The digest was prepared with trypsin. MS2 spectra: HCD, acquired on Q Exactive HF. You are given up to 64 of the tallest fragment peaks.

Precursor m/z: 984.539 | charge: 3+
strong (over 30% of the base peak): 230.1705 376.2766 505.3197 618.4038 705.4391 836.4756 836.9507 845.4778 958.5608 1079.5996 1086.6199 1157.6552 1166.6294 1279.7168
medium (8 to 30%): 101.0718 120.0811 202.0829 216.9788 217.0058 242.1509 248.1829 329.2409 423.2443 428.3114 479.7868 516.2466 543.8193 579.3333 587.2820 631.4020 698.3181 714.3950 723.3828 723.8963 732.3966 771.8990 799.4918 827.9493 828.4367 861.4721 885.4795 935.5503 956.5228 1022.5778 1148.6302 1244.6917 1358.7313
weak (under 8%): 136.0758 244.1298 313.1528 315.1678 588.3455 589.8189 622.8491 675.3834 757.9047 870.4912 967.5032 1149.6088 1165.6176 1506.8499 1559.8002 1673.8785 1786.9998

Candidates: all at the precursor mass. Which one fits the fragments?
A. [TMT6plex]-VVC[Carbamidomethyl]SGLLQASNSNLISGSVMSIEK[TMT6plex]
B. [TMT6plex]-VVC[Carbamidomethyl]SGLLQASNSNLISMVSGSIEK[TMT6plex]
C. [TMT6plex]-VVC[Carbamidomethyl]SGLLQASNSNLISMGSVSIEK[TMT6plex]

It's A: [TMT6plex]-VVC[Carbamidomethyl]SGLLQASNSNLISGSVMSIEK[TMT6plex]. Count of matched b and y ions: 22 for A, 19 for B and 19 for C.

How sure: 0.99
Explained peaks: 1166.6294 = y9; 836.4756 = y5; 505.3197 = y2; 958.5608 = b7; 845.4778 = b6; 705.4391 = y4; 376.2766 = y1; 1086.6199 = b8; 1157.6552 = b9; 1079.5996 = y8; 1279.7168 = y10; 230.1705 = cleaved tag; 618.4038 = y3; 1244.6917 = b10; 935.5503 = y6; 732.3966 = b5; 1022.5778 = y7; 1358.7313 = b11; 428.3114 = b2; 202.0829 = internal-SN; 329.2409 = b1; 1148.6302 = y9-H2O; 242.1509 = internal-LQ; 101.0718 = Q immonium; 315.1678 = internal-SNL; 1149.6088 = y9-NH3; 1559.8002 = b13; 244.1298 = internal-GSV; 588.3455 = b3; 1506.8499 = y12